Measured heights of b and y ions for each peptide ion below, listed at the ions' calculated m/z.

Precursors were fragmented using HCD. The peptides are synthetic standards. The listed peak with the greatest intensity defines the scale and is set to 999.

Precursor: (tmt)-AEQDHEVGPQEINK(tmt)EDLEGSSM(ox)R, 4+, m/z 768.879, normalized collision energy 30
    405.70(390) <b5^2>
    470.22(999) <b6^2>
    519.76(390) <b7^2>
    548.27(292) <b8^2>
    553.24(49) <y5>
    660.00(49) <y15^3>
    660.82(24) <b10^2>
    673.34(244) <b4>
    679.00(49) <y16^3>
    725.34(49) <b11^2>
    755.87(49) <y11^2>
    760.05(49) <b16^3>
    795.37(73) <y7>
    810.39(73) <b5>
    812.41(73) <y12^2>
    876.94(49) <y13^2>
    939.44(73) <b6>
    989.49(171) <y15^2>
    1018.00(366) <y16^2>
    1038.51(49) <b7>
    1067.54(171) <y17^2>
    1095.53(49) <b8>
    1132.06(49) <y18^2>

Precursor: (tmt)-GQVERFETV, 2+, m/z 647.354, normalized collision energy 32
    118.09(70) <y1>
    219.13(380) <y2>
    287.19(140) <b1>
    348.18(20) <y3>
    400.23(519) <b5^2>
    415.25(190) <b2>
    473.77(110) <b6^2>
    495.24(20) <y4>
    514.32(280) <b3>
    538.29(999) <b7^2>
    588.81(490) <b8^2>
    643.36(370) <b4>
    651.35(250) <y5>
    780.39(60) <y6>
    799.46(10) <b5>
    879.46(80) <y7>
    1007.52(40) <y8>
    1075.57(20) <b7>

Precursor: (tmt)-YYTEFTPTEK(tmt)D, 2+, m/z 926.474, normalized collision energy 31
    393.23(809) <b1>
    491.30(390) <y2>
    556.30(559) <b2>
    657.34(240) <b3>
    786.39(579) <b4>
    818.45(959) <y5>
    859.96(999) <b10^2>
    919.49(380) <y6>
    933.46(430) <b5>
    1034.50(539) <b6>
    1066.56(260) <y7>
    1195.60(140) <y8>
    1296.65(200) <y9>
    1361.65(190) <b9>
    1459.72(130) <y10>

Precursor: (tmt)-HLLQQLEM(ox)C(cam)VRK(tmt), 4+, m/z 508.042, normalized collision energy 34
    184.12(40) <b1^2>
    240.66(130) <b2^2>
    266.69(20) <y2^2>
    297.20(100) <b3^2>
    316.23(20) <y3^2>
    361.23(290) <b4^2>
    367.23(749) <b1>
    376.28(180) <y1>
    394.22(30) <y7^3>
    396.24(50) <y4^2>
    425.26(140) <b5^2>
    469.76(130) <y5^2>
    480.31(999) <b2>
    481.80(20) <b6^2>
    534.28(410) <y6^2>
    546.32(10) <b7^2>
    590.82(490) <y7^2>
    593.40(519) <b3>
    654.85(460) <y8^2>
    718.88(260) <y9^2>
    721.46(130) <b4>
    775.42(30) <y10^2>
    849.51(30) <b5>

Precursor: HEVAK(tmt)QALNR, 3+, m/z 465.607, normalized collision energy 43
    175.12(979) <y1>
    267.11(999) <b2>
    289.16(100) <y2>
    366.18(130) <b3>
    402.25(110) <y3>
    473.28(200) <y4>
    479.80(100) <y6^2>
    515.32(170) <y7^2>
    564.86(250) <y8^2>
    601.34(130) <y5>
    629.38(200) <y9^2>

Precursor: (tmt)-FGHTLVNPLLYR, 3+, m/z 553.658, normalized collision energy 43
    175.12(299) <y1>
    286.16(999) <b3^2>
    331.21(46) <y5^2>
    336.69(896) <b4^2>
    338.18(126) <y2>
    377.24(161) <b1>
    393.23(80) <b5^2>
    434.26(827) <b2>
    442.76(23) <b6^2>
    451.27(207) <y3>
    499.78(34) <b7^2>
    548.31(11) <b8^2>
    564.35(149) <y4>
    571.32(390) <b3>
    661.40(517) <y5>
    672.37(115) <b4>
    775.45(253) <y6>
    785.45(34) <b5>
    874.51(172) <y7>
    987.60(46) <y8>
    1088.65(11) <y9>

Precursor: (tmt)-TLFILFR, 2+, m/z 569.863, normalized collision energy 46
    175.12(709) <y1>
    322.19(110) <y2>
    331.22(270) <b1>
    435.27(80) <y3>
    444.30(589) <b2>
    548.36(60) <y4>
    591.37(999) <b3>
    695.42(70) <y5>
    704.45(310) <b4>
    808.51(70) <y6>
    817.54(30) <b5>

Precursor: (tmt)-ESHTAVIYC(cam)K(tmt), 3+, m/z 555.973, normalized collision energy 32
    268.66(60) <y2^2>
    292.16(120) <b3^2>
    342.68(430) <b4^2>
    350.19(90) <y3^2>
    376.28(290) <y1>
    378.20(949) <b5^2>
    406.73(20) <y4^2>
    427.73(789) <b6^2>
    484.27(110) <b7^2>
    536.31(589) <y2>
    583.30(90) <b3>
    684.35(40) <b4>
    699.37(999) <y3>
    812.45(400) <y4>
    854.46(130) <b6>
    911.52(170) <y5>
    967.54(50) <b7>
    982.56(60) <y6>

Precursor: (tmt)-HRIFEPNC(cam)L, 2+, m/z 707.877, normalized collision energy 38
    132.10(50) <y1>
    292.13(470) <y2>
    367.23(150) <b1>
    406.18(80) <y3>
    456.77(999) <b5^2>
    503.23(380) <y4>
    505.29(350) <b6^2>
    523.33(160) <b2>
    562.31(689) <b7^2>
    636.41(80) <b3>
    642.33(220) <b8^2>
    783.48(150) <b4>
    912.53(500) <b5>
    1048.52(110) <y8>
    1123.62(220) <b7>